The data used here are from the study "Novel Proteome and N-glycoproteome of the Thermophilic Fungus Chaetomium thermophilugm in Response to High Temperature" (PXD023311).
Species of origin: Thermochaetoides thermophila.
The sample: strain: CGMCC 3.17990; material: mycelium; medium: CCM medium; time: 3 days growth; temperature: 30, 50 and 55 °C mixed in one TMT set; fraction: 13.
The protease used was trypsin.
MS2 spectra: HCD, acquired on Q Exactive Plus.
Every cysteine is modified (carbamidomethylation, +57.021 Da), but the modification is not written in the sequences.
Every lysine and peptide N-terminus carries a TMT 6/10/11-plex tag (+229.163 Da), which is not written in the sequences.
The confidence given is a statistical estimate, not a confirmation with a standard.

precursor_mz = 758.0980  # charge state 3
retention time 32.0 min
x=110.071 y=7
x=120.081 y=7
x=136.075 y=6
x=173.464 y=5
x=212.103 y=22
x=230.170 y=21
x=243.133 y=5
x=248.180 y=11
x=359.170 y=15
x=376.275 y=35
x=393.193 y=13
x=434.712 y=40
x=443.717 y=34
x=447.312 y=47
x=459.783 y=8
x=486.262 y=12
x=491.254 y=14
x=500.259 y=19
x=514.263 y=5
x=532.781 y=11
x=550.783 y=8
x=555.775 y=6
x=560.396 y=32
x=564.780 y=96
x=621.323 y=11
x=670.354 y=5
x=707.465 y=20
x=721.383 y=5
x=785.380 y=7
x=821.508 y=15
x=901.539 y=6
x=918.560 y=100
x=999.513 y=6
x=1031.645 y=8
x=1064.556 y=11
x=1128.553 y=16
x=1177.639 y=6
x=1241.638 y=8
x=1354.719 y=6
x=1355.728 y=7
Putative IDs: {"M[+15.9949]HGVDTLEILPNFLAK": "very strong, 99%"}
PTMs: oxidation on M1; Monoisotopic mass: 2271.2703 Da; Bond coverage: 13 of 15; From protein: G domain-containing protein (CTHT_0071850, G0SFR6); Position in protein: 280-295; Protein's organism: Chaetomium thermophilum; Observed mass: 2271.272 Da; Order not fixed by the main ion series: M1-H2, G3-V4
Ions assigned: 376.275: y(1), 447.312: y(2), 560.396: y(3), 707.465: y(4), 821.508: y(5), 918.560: y(6), 459.783: y(6)(2+), 1031.645: y(7), 514.263: b(2), 670.354: b(4), 785.380: b(5), 393.193: b(5)(2+), 443.717: b(6)(2+), 999.513: b(7), 500.259: b(7)(2+), 1128.553: b(8), 564.780: b(8)(2+), 1241.638: b(9), 621.323: b(9)(2+), 1354.719: b(10), 901.539: y(6)-NH3, 721.383: b(5)-CH4SO, 434.712: b(6)-H2O(2+), 491.254: b(7)-H2O(2+), 1064.556: b(8)-CH4SO, 555.775: b(8)-H2O(2+), 1177.639: b(9)-CH4SO, 212.103: internal-PN, 243.133: internal-LE, 359.170: internal-PNF, 110.071: immonium H, 120.081: immonium F, 230.170: whole tag, 1355.728: b(10) iso1